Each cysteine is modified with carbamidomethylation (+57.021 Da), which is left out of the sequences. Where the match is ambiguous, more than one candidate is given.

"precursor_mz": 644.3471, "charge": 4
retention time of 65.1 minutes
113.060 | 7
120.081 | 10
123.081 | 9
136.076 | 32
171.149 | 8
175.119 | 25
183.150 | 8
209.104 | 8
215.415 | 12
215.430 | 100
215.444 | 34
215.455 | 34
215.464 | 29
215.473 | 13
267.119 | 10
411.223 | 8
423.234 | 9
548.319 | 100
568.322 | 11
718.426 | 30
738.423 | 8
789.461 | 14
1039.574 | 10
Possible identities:
#1 TTLTYVAAVAVGM[+15.9949]LGASYAAVPLYR (confidence 60%)
#2 something else (confidence 40%)
Precursor neutral mass: 2573.359 Da
Peaks accounted for: 136.076: imm Y | 175.119: y1+ | 548.319: y4+ | 718.426: y6+ | 789.461: y7+

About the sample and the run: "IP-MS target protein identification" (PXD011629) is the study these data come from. Monoclonal antibodies were used to immunoprecipitate their target proteins from cell culture extracts, maize or zebrafish tissue lysates. The specific bands, identified by comparison with a negative antibody control on SDS-PAGE and Western blot, were excised and analysed by LC-MS/MS to identify the antigen. The sample: material: SDS-PAGE gel band of immunoprecipitate; treatment: immunoprecipitation with monoclonal antibody; extract: antibody pull-down, in-gel digest. Digestion: trypsin. Note that fragmentation was by HCD.